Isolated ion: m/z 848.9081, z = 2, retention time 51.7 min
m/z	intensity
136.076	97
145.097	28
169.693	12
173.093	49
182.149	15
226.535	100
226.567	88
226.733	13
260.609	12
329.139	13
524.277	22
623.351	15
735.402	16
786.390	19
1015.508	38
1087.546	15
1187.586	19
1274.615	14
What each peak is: 524.277: y4, 623.351: y5, 786.390: y6, 1015.508: y9, 1187.586: y11, 173.093: b2, 1274.615: b13, 145.097: a2, 136.076: immonium Y
Proposed peptide: TAYSSTAGTAYVTFEK
Chance of being right: 90%
Measured neutral mass: 1695.802 Da
Order taken from the database: T1-A2, Y3-S5, T6-A7, G8-A10, F14-K16

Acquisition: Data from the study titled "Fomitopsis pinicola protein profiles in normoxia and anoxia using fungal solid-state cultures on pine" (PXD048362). Source organism: Fomitopsis pinicola. Digestion enzyme: trypsin. Measured on Orbitrap Exploris 480.